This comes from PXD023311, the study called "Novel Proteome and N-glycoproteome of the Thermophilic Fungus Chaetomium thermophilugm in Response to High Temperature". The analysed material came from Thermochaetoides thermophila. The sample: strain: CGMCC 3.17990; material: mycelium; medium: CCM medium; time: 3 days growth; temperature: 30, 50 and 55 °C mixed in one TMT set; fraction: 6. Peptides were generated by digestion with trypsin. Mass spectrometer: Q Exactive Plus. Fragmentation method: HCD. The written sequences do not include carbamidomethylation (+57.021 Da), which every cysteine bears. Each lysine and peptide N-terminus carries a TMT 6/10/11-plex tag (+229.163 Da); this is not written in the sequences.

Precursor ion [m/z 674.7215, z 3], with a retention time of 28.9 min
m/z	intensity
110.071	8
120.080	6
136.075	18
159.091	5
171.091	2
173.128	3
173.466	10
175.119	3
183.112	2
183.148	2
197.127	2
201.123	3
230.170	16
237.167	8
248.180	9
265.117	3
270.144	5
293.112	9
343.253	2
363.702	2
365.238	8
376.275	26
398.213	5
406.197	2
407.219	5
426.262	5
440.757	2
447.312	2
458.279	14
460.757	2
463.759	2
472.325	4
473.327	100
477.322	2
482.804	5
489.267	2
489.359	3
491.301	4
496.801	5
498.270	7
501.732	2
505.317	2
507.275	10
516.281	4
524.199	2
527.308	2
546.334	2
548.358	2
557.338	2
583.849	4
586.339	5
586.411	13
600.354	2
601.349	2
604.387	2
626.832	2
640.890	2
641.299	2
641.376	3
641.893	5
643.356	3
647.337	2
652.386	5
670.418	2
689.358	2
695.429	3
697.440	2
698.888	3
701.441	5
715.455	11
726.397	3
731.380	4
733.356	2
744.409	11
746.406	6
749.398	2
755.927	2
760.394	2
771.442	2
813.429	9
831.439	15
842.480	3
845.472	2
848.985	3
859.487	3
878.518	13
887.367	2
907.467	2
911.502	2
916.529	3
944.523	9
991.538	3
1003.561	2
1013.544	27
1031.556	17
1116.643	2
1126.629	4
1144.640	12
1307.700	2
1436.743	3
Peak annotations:
376.28 → y1 +K
473.33 → y2 +P
237.17 → y2++
586.41 → y3 +L
715.46 → y4 +E
878.52 → y5 +Y
343.25 → b1 +L
458.28 → b2 +N(+0.98)
586.34 → b3 +Q
643.36 → b4 +G
744.41 → b5 +T
831.44 → b6 +S
944.52 → b7 +I
1031.56 → b8 +S
1144.64 → b9 +I
1307.70 → b10 +Y
1436.74 → b11 +E
697.44 → y4-H2O
726.40 → b5-H2O
813.43 → b6-H2O
1013.54 → b8-H2O
1126.63 → b9-H2O
916.53 → a7
1003.56 → a8
1116.64 → a9
173.13 → int. SI-CO
183.11 → int. SI-H2O
201.12 → int. SI
265.12 → int. YE-CO
293.11 → int. YE
406.20 → int. IYE
136.08 → Imm-Y
230.17 → whole tag
Best candidate: LN(+0.98)QGTSISIYELPK
Confidence: very strong, 99%
Theoretical neutral mass: 2021.1451 Da
Explained intensity: 62%
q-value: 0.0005
Source protein: Eukaryotic translation initiation factor 3 subunit B (PRT1, G0RXS6)
Residues: 329-342
Precursor neutral mass: 2021.143 Da